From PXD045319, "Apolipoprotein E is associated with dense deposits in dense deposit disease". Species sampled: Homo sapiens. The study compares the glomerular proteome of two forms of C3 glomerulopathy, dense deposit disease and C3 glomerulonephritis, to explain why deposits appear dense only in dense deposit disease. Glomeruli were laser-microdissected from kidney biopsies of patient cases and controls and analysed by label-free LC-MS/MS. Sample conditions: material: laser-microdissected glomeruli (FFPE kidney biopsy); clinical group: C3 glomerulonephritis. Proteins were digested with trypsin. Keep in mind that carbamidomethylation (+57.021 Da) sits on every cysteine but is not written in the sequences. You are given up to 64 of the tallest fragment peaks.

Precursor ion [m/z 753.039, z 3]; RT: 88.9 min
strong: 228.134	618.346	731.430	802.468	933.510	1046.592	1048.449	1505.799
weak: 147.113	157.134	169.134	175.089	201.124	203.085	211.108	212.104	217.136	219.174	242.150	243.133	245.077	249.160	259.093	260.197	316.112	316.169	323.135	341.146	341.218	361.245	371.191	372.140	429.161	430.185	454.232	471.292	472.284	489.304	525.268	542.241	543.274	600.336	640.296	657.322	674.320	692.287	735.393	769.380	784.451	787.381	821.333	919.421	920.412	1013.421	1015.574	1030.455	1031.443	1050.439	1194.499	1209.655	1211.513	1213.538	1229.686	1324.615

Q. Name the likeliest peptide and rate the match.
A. VQLSNDFDEYIMAIEQTIK (99%)

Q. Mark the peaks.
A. y1 147.113; int(MA-CO) 175.089; int(LS) 201.124; int(MA) 203.085; b2-NH3 211.108; b2 228.134; int(QL) 242.150; int(IE) 243.133; int(DE) 245.077; y2 260.197; int(IMA) 316.169; b3 341.218; y3 361.245; int(IEQ) 371.191; y4-H2O 471.292; y4 489.304; b5-NH3 525.268; y5-H2O 600.336; y5 618.346; b6-NH3 640.296; b6 657.322; y6 731.430; y7-H2O 784.451; y7 802.468; b8 919.421; y8 933.510; b9-H2O 1030.455; b9-NH3 1031.443; y9 1046.592; b9 1048.449; b10-NH3 1194.499; y10 1209.655; b10 1211.513; b11 1324.615

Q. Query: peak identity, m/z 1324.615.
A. The ion b11 gives the peak at m/z 1324.615; it corresponds to the first 11 residues (VQLSNDFDEYI), charge 1+.